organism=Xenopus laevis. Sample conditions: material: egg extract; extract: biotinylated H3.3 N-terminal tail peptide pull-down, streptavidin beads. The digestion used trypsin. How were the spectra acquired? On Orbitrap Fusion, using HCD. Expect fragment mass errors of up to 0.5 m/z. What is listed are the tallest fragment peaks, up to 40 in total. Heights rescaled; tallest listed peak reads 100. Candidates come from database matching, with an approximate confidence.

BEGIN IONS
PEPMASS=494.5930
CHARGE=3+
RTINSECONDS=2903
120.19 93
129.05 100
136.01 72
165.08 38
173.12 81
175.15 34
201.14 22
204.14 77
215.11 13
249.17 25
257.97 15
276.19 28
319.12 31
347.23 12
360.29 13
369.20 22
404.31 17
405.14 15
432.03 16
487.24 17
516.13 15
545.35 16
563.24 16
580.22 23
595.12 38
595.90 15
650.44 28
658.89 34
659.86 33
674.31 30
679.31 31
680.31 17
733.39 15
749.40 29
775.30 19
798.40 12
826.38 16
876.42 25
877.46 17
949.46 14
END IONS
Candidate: FQQEFKELLDGK, 99%
PTMs: none
Molecular formula: C68H104N16O21
Share of listed intensity explained: 37%
Cleavages seen: 7 of 11
Residues the ladder does not order: F1-Q2, F5-K6, G11-K12
Peak identities:
120.19	imm(F)
129.05	y1-18
204.14	y2
276.19	b2
319.12	y3
360.29	y9^3
404.31	b3
516.13	b4-17
545.35	y5
674.31	y6
949.46	y8